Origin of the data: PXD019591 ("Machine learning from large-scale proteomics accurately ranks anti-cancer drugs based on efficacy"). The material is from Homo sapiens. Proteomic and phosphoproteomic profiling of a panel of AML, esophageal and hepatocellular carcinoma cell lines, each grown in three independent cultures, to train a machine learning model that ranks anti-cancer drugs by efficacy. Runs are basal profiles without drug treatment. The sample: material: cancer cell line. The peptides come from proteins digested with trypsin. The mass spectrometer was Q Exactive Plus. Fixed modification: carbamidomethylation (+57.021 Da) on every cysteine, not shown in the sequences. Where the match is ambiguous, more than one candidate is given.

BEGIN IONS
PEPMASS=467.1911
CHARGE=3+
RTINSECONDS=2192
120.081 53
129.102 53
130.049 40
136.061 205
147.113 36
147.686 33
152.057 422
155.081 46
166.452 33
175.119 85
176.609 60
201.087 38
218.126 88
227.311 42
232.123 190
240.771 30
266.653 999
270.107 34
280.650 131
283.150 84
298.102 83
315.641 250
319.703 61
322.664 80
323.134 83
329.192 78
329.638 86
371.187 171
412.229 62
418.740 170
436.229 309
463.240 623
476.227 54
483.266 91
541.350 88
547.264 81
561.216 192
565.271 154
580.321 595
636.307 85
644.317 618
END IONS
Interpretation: S(ph)RGPT(ph)PPAM(ox)GPR
Match probability: 99%
Mods: phosphorylation on S1, phosphorylation on T5 and oxidation on M9; Calculated monoisotopic mass: 1398.5517 Da; Precursor error: -0.1 ppm; Share of listed intensity explained: 34%; Cleavages seen: 6 of 11; Source protein: MAP7 domain-containing protein 1 (MAP7D1, Q3KQU3); Location: 93-104; Precursor neutral mass: 1398.551 Da
Assigned peaks: y6 (644.317) | y6-CH4SO (580.321) | b5-H3PO4 (561.216) | y7++ (371.187) | y5-CH4SO (483.266) | b6-H3PO4++ (329.638) | y1 (175.119) | b3-H3PO4 (283.150) | y5 (547.264) | y6++ (322.664) | y3 (329.192) | y4-CH4SO (412.229) | y4 (476.227)